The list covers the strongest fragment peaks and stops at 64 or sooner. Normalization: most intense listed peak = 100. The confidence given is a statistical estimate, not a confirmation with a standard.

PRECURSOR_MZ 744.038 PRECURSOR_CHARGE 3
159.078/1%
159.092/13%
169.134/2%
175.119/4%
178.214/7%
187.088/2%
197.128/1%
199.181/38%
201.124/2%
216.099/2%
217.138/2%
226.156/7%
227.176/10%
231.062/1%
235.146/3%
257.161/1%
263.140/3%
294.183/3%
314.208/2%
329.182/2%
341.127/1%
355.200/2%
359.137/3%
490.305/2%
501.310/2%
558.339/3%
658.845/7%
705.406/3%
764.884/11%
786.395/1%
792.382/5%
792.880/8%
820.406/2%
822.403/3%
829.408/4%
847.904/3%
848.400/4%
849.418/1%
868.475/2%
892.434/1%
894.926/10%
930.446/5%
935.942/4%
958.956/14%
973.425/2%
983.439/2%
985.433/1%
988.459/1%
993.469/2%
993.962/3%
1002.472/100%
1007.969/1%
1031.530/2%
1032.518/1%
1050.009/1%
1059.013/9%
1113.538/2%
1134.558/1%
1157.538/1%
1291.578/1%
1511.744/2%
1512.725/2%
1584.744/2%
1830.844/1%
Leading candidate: IISGAMEPDREYYFGQVVR - 99%
Mods: none
Matched intensity: 70%
Protein match: Complement factor H (CFH, H9H3P6)
Protein positions: 157-175
Organism: Macaca mulatta
Measured neutral mass: 2229.092 Da
Peak labels: 1002.472 is y17^2 | 199.181 is a2 | 958.956 is y16^2 | 764.884 is y12^2 | 894.926 is y14^2 | 227.176 is b2 | 1059.013 is y18^2 | 658.845 is y10^2 | 930.446 is y15^2 | 175.119 is y1 | 829.408 is y13^2 | 993.962 is y17-NH3^2 | 705.406 is y6 | 558.339 is y5 | 868.475 is y7 | 1511.744 is y12-NH3 | 993.469 is y17-H2O^2 | 216.099 is int SGA | 201.124 is int IS | 1031.530 is y8 | 314.208 is b3 | 820.406 is y13-H2O^2 | 329.182 is int ISGA | 1050.009 is y18-H2O^2 | 257.161 is y2-NH3

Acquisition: The biological source of the sample is Macaca mulatta. Recorded for this sample: material: depleted plasma; health: cortical injury of primary motor cortex; time: 14 days after injury (before second infusion). Protein cleavage by trypsin. The mass spectrometer used was Orbitrap Fusion Lumos, with HCD as the fragmentation method.